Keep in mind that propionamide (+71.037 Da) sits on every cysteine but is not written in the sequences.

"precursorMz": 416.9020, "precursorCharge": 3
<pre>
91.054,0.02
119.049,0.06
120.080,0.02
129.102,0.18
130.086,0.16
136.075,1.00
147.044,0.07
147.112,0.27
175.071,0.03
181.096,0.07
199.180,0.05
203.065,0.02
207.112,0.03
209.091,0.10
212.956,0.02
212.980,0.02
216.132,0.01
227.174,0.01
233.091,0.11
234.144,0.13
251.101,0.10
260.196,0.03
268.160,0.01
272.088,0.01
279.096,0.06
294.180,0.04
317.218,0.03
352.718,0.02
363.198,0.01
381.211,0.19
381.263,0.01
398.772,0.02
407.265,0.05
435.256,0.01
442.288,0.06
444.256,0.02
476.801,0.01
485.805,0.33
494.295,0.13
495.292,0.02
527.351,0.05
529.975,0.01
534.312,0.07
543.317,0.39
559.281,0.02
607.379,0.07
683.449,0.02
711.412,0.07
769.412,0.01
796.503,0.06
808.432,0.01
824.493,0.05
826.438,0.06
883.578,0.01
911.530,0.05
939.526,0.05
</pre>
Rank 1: YDSSLRPLGIK, probability 0.99
Elemental formula: C56H93N15O17 | Calculated mass: 1247.6874 Da | Mass error: -2.6 ppm | Share of listed intensity explained: 62% | Backbone bonds with an ion: 9 of 10 | Protein match: Carbonic anhydrase (CA13, F1MIP9) | Location: 41-51 | Organism: Bos taurus | Order taken from the database: P7-L8
Fragment assignments:
y1-H2O: 129.102
y1-NH3: 130.086
immonium Y: 136.075
y1: 147.112
internal SS: 175.071
internal DS: 203.065
a2: 251.101
y2: 260.196
b2: 279.096
y3: 317.218
y7²⁺: 398.772
y8²⁺: 442.288
internal SSLR: 444.256
y9-H2O²⁺: 476.801
y9²⁺: 485.805
y5: 527.351
y10-H2O²⁺: 534.312
y10²⁺: 543.317
y6: 683.449

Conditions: Organism(s): Bos taurus. The sample: strain: German Holstein; material: kidney cortex and medulla; medium: total mixed ration, 15% crude protein. Cleaved with trypsin. The measurements were made on Q Exactive HF.